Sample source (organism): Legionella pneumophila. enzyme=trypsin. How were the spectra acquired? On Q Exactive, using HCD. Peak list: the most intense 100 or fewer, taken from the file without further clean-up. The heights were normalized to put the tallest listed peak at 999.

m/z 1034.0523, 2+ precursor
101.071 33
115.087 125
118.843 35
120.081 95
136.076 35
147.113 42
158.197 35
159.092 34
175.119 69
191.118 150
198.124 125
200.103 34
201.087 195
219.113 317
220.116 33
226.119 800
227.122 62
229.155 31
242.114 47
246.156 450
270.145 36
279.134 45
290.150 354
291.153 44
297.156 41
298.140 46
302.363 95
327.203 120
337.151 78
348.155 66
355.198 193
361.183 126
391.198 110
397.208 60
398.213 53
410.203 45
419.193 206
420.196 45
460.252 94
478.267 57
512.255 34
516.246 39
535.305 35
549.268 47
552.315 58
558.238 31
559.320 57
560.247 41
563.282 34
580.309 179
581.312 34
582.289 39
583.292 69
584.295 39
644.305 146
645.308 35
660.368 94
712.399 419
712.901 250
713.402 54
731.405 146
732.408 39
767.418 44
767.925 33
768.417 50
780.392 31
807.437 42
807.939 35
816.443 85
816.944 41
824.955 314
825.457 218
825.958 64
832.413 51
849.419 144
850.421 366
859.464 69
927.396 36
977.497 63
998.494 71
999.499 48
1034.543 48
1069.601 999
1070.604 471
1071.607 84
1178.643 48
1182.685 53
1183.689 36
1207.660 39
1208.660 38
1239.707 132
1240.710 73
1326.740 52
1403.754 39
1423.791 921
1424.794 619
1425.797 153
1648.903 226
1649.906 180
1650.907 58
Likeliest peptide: AFAEPQPSGLPLQATVVDAR, 99%
Chemical formula: C92H147N25O29
Matched intensity: 81%
Backbone bonds with an ion: 17 of 19
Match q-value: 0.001
Measured neutral mass: 2066.090 Da
Residues the ladder does not order: A1-F2, P11-L12
Fragment matches: y10 at 1069.601 | y14 at 1423.791 | internal PQ at 226.119 | y14 M+1 at 1424.794 | y10 M+1 at 1070.604 | y2 at 246.156 | y14²⁺ at 712.399 | b3 at 290.150 | b2 at 219.113 | y16²⁺ at 824.955 | y14²⁺ M+1 at 712.901 | y16 at 1648.903 | y16²⁺ M+1 at 825.457 | b4 at 419.193 | internal AE at 201.087 | internal PSGL at 355.198 | y16 M+1 at 1649.906 | internal PQPSGL at 580.309 | y14 M+2 at 1425.797 | a2 at 191.118 | b6 at 644.305 | y7 at 731.405 | y12 at 1239.707 | y3 at 361.183 | internal PQ-CO at 198.124 | a4 at 391.198 | immonium F at 120.081 | y6 at 660.368 | y4 at 460.252 | y16-NH3²⁺ at 816.443 | y10 M+2 at 1071.607 | y12 M+1 at 1240.710 | b10 at 998.494 | y1 at 175.119 | y8 at 859.464 | internal FAE at 348.155 | y16²⁺ M+2 at 825.958 | internal PQ M+1 at 227.122 | y16 M+2 at 1650.907 | y5 at 559.320 | y14²⁺ M+2 at 713.402 | y11 at 1182.685 | y13 at 1326.740 | b10 M+1 at 999.499 | internal PSG at 242.114 | internal AEP at 298.140 | b4 M+1 at 420.196 | internal PQPS at 410.203 | y15-H2O²⁺ at 767.418 | b3 M+1 at 291.153 | y16-NH3²⁺ M+1 at 816.944 | y7 M+1 at 732.408 | b5 at 516.246 | y11 M+1 at 1183.689 | y10²⁺ at 535.305 | b6 M+1 at 645.308 | internal PQPSGL M+1 at 581.312 | internal QA at 200.103 | immonium Q at 101.071 | b2 M+1 at 220.116 | y15-H2O²⁺ M+1 at 767.925